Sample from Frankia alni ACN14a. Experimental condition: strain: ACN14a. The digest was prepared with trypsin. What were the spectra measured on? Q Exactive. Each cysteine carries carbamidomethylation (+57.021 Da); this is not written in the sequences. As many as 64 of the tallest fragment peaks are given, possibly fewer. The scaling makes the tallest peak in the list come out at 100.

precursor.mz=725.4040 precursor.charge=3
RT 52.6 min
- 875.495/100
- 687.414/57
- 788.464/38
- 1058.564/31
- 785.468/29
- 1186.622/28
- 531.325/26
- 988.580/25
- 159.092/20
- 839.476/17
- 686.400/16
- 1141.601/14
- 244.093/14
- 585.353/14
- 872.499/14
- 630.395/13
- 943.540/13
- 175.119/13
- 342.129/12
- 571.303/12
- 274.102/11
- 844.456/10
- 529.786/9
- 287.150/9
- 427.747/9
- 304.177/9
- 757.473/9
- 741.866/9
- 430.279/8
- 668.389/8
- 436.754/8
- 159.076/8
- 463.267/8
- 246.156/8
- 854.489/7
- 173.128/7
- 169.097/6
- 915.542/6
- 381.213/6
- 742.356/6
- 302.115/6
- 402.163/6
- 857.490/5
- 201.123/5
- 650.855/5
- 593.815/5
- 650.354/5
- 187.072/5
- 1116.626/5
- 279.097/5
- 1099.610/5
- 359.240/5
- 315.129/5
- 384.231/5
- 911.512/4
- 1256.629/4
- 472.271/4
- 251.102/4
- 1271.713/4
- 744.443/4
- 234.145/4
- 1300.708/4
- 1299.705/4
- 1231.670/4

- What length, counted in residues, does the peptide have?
  21 residues in total.

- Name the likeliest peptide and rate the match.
  FRPALTVSADQLSTGVTALAR 99%

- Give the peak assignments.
  159.076 = SA internal, 169.097 = PA internal, 173.128 = TV-CO internal, 175.119 = y1, 187.072 = AD internal, 201.123 = TV internal, 244.093 = DQ internal, 246.156 = y2, 274.102 = SAD internal, 287.150 = b2-NH3, 304.177 = b2, 315.129 = ADQ internal, 359.240 = y3, 384.231 = b7-H2O²⁺, 402.163 = SADQ internal, 427.747 = b8-H2O²⁺, 430.279 = y4, 436.754 = b8²⁺, 463.267 = b9-H2O²⁺, 472.271 = b4, 529.786 = b10²⁺, 531.325 = y5, 585.353 = b5, 593.815 = b11²⁺, 630.395 = y6, 650.354 = b12²⁺, 650.855 = b12²⁺ M+1, 668.389 = b6-H2O, 686.400 = b6, 687.414 = y7, 757.473 = a7, 785.468 = b7, 788.464 = y8, 854.489 = b8-H2O, 857.490 = y9-H2O, 872.499 = b8, 875.495 = y9, 915.542 = a9, 943.540 = b9, 988.580 = y10, 1058.564 = b10, 1099.610 = y11-NH3, 1186.622 = b11, 1231.670 = y12, 1271.713 = a12, 1299.705 = b12, 1300.708 = b12 M+1
Looks chimeric with: YDWDNPEDPANDHLIFSK (3+, m/z 725.99): 234.145 = y2, 279.097 = b2, 381.213 = y3, 744.443 = y6, 1141.601 = y10, 1256.629 = y11